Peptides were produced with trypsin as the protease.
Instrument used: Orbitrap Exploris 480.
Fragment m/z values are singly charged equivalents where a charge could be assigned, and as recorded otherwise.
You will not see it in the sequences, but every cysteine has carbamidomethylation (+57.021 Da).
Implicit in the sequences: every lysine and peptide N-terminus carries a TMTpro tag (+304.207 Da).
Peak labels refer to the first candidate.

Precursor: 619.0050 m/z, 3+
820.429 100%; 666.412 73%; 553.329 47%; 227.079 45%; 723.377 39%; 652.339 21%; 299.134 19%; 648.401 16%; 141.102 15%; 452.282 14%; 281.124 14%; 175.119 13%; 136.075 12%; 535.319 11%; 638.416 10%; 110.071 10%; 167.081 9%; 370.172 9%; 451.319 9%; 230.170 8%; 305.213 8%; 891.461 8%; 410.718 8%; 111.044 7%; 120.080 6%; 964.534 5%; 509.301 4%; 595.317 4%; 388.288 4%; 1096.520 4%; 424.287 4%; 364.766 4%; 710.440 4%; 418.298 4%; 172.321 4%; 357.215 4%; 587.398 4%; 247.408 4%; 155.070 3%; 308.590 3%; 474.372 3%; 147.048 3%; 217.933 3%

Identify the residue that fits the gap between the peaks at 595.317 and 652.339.
They sit 57.022 apart, and that matches glycine (G) (residue mass 57.021).

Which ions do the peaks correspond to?
175.12 (y1) | 595.32 (y5) | 652.34 (y6) | 723.38 (y7) | 820.43 (y8) | 410.72 (y8²⁺) | 891.46 (y9) | 452.28 (b1) | 553.33 (b2) | 666.41 (b3) | 964.53 (b6) | 535.32 (b2-H2O) | 648.40 (b3-H2O) | 424.29 (a1) | 638.42 (a3) | 281.12 (internal-PSN-H2O) | 299.13 (internal-PSN) | 370.17 (internal-PSNA) | 120.08 (immonium F) | 136.08 (immonium Y) | 305.21 (tag ion)

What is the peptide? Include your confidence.
FTLPSNAPAGGYSLR - almost certain

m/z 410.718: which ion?
m/z 410.718 = y8²⁺; the last 8 residues (PAGGYSLR), charge 2+.

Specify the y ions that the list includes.
y1, y5, y6, y7, y8 and y9.

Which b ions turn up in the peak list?
b1, b2, b3 and b6.

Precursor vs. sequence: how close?
The calculated m/z comes out at 619.0060, for an error of -1.5 ppm.